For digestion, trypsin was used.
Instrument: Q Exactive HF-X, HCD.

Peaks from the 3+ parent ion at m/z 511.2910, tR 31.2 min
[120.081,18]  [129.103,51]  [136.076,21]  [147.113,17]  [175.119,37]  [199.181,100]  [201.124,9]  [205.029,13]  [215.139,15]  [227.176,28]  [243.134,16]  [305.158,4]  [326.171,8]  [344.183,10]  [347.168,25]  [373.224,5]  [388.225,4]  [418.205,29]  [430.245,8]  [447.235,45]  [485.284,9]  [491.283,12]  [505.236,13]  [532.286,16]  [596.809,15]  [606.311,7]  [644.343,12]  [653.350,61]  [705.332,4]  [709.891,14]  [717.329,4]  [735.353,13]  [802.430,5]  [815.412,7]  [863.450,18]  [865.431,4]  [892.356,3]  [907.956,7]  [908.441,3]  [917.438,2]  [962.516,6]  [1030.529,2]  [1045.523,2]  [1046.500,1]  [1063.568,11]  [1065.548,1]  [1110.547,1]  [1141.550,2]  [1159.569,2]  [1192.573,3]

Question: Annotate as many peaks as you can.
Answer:
  199.181 a(2)
  653.350 y(11) 2+
  129.103 y(1)-H2O
  227.176 b(2)
  863.450 y(7)
  147.113 y(1)
  532.286 y(9) 2+
  243.134 internal LE
  215.139 internal LE-CO
  596.809 y(10) 2+
  709.891 y(12) 2+
  735.353 y(6)
  491.283 y(4)
  644.343 y(11)-H2O 2+
  1063.568 y(9)
  344.183 internal LET
  201.124 internal TV
  326.171 internal LET-H2O
  606.311 y(5)
  962.516 y(8)

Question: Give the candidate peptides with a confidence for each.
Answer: LILETVKEDSKEK (prob. 99%)

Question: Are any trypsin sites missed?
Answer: Cleavage was missed after K7 and K11, for a total of 2.

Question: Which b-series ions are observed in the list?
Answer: b2.